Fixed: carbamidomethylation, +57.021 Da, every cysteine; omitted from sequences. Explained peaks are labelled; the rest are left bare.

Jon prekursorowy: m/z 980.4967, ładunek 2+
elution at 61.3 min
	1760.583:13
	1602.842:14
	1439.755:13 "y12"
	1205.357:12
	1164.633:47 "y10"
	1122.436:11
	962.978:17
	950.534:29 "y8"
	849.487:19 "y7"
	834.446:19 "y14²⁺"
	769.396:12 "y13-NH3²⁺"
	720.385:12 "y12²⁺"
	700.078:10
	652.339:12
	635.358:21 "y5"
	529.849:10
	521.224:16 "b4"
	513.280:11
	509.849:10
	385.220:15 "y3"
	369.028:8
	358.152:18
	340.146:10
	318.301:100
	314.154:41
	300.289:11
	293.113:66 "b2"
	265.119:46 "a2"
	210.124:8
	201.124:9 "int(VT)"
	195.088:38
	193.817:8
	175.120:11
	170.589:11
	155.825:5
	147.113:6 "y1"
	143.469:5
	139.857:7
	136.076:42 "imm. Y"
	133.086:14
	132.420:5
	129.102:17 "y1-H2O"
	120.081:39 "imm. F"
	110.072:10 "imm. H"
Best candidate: YEIDFQDVTTLHITHK, probability 99%
Modifications: none
Source protein: Protein FAM187B (FAM187B, Q17R55)
Observed mass: 1958.979 Da

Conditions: The sample originates from Homo sapiens. Fragmentation was done with HCD.